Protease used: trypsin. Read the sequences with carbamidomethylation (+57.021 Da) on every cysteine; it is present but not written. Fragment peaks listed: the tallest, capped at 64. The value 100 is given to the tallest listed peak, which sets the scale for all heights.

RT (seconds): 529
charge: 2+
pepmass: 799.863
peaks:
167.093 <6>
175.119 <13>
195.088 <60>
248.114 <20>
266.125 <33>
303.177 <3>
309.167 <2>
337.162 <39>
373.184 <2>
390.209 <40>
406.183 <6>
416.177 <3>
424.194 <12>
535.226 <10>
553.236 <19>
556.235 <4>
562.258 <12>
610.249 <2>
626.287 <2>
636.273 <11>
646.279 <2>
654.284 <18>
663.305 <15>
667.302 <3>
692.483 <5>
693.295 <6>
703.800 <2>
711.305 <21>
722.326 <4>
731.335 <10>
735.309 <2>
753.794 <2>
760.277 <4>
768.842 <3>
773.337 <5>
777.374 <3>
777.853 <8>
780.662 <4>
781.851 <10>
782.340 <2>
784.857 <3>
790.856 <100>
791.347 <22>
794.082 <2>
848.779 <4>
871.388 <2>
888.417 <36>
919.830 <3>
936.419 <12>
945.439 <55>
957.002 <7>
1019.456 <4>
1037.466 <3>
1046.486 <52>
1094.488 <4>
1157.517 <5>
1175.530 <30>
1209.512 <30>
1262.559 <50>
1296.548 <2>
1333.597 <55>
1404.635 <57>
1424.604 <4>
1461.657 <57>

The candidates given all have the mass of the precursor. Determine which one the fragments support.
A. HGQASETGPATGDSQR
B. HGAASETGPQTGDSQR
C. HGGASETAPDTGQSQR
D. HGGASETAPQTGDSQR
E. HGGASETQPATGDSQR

It's B: HGAASETGPQTGDSQR.

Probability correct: 99%
Assignments:
167.093 → a2
175.119 → y1
195.088 → b2
248.114 → b3-18
266.125 → b3
303.177 → y2
309.167 → a4
337.162 → b4
373.184 → y3-17
390.209 → y3
406.183 → b5-18
424.194 → b5
535.226 → b6-18
553.236 → b6
562.258 → y5
626.287 → a7
636.273 → b7-18
646.279 → y6-17
654.284 → b7
663.305 → y6
667.302 → y13(2+)
693.295 → b8-18
703.800 → b15-18(2+)
711.305 → b8
722.326 → y15-18(2+)
731.335 → y15(2+)
790.856 → p-18(2+)
791.347 → p-17(2+)
871.388 → y8-17
888.417 → y8
936.419 → b10
945.439 → y9
1019.456 → b11-18
1037.466 → b11
1046.486 → y10
1094.488 → b12
1157.517 → y11-18
1175.530 → y11
1209.512 → b13
1262.559 → y12
1296.548 → b14
1333.597 → y13
1404.635 → y14
1424.604 → b15
1461.657 → y15